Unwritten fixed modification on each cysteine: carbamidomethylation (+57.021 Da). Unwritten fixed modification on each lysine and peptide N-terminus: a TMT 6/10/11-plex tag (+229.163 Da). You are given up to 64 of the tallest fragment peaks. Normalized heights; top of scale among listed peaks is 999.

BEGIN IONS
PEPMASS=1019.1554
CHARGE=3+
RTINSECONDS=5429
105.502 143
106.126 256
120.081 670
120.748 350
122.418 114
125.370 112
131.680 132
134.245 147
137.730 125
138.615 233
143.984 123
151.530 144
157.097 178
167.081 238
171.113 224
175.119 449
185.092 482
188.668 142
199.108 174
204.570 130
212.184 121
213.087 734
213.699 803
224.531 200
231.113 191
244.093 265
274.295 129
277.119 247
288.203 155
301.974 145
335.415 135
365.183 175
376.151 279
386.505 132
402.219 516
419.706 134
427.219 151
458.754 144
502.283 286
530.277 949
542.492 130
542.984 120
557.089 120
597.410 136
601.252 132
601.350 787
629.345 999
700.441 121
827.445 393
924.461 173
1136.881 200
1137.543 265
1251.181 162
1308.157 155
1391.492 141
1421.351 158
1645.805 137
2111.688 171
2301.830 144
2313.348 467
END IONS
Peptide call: GDQVPTPSIEFEEGGFPDYVMNEIR, fairly high
Modified residues: only the fixed ones
Theoretical neutral mass: 3054.4484 Da
Intensity explained: 39%
Backbone bonds with an ion: 7 of 24
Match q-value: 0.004
Protein: RNA helicase (DmRH5, Q8MZI3)
Residues: 149-173
Species: Drosophila melanogaster
Stretches of unproven order: G1-D2, P5-T6, P7-D18, Y19-E23
Ion assignments:
175.119,y1
288.203,y2
924.461,y7
402.219,b2
530.277,b3
629.345,b4
827.445,b6
502.283,a3
601.350,a4
244.093,int EGG
376.151,int PDY
427.219,int PSIE
120.081,imm F

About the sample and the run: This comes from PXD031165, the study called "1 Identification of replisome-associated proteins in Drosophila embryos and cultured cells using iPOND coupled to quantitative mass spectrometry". The biological material was derived from Drosophila melanogaster. Sample details: material: whole embryos; time: 3-5 h after egg laying (post-MZT); extract: iPOND streptavidin pull-down of EdU-labelled nascent chromatin; multiplexed conditions: EdU pulse and thymidine chase replicates. Proteolysis was carried out with trypsin. The spectra were recorded with HCD fragmentation.